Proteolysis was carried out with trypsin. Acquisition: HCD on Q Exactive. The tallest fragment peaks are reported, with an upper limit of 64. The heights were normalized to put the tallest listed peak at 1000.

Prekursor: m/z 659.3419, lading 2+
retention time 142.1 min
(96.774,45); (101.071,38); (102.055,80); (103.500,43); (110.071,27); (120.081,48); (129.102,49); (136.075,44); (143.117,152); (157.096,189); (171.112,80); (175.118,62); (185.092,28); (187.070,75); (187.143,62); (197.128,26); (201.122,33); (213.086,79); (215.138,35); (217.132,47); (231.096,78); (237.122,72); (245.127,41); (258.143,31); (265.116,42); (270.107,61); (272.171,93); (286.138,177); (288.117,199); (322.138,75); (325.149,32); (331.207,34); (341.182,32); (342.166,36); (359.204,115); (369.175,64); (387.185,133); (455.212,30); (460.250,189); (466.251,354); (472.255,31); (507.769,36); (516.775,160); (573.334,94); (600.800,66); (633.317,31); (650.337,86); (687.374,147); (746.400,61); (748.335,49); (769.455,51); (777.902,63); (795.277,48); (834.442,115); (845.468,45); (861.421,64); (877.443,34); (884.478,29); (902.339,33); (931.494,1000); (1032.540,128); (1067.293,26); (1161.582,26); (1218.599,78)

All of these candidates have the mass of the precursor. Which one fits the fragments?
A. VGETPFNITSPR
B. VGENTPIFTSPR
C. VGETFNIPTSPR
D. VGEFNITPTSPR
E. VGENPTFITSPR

Candidate A: VGETPFNITSPR. Matched ions (b and y): 16 for A, 10 for B, 13 for C, 10 for D and 11 for E.

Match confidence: 99%
Ion assignments:
- y8, 931.494
- y8^2, 466.251
- internal GET, 288.117
- y4, 460.250
- b2, 157.096
- b3, 286.138
- y9^2, 516.775
- y6, 687.374
- b4, 387.185
- y9, 1032.540
- y3, 359.204
- y7, 834.442
- y5, 573.334
- y2, 272.171
- parent-18^2, 650.337
- imm(E), 102.055
- internal ET-18, 213.086
- y11, 1218.599
- internal ET, 231.096
- internal GE, 187.070
- y11-18^2, 600.800
- b4-18, 369.175
- internal IT-28, 187.143
- y1, 175.118
- internal GET-18, 270.107
- a2, 129.102
- imm(F), 120.081
- internal PF-28, 217.132
- internal PF, 245.127
- y9-18^2, 507.769
- internal IT, 215.138
- a3, 258.143
- internal PFNI, 472.255
- internal SP, 185.092
- y10, 1161.582
- internal IT-18, 197.128